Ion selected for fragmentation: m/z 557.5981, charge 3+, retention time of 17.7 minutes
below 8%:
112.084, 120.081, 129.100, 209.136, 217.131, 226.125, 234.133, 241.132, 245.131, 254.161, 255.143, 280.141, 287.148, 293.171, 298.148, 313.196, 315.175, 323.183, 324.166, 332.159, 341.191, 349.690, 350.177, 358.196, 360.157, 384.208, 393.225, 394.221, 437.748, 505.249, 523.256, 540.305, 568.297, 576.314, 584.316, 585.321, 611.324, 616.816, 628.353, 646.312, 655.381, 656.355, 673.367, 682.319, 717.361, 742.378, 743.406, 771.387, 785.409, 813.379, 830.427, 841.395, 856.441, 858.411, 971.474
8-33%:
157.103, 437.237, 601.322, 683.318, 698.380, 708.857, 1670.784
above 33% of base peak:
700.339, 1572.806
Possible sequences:
* RPSPFDASPFRAS(+79.97)R - very high, 99%
Formula: C70H108N23O23P | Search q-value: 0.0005 | Measured neutral mass: 1669.772 Da | Order not fixed by the main ion series: R1-P2, P4-F5, P9-R14
Peak labels: 120.081 imm(F), 254.161 b_2, 313.196 a_3, 315.175 y_3-H3PO4, 323.183 b_3-H2O, 324.166 b_3-NH3, 332.159 int. SPF, 341.191 b_3, 360.157 int. PFD, 437.237 y_8-H3PO4++, 568.297 b_5-NH3, 585.321 b_5, 616.816 y_11-H3PO4++, 682.319 b_6-H2O, 683.318 b_6-NH3, 700.339 b_6, 708.857 y_13-H3PO4++, 771.387 b_7, 813.379 y_6, 841.395 b_8-NH3, 858.411 b_8, 1670.784 precursor

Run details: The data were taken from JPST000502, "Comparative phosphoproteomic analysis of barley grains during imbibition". Protein digestion was performed with trypsin. MS instrument: TripleTOF 5600.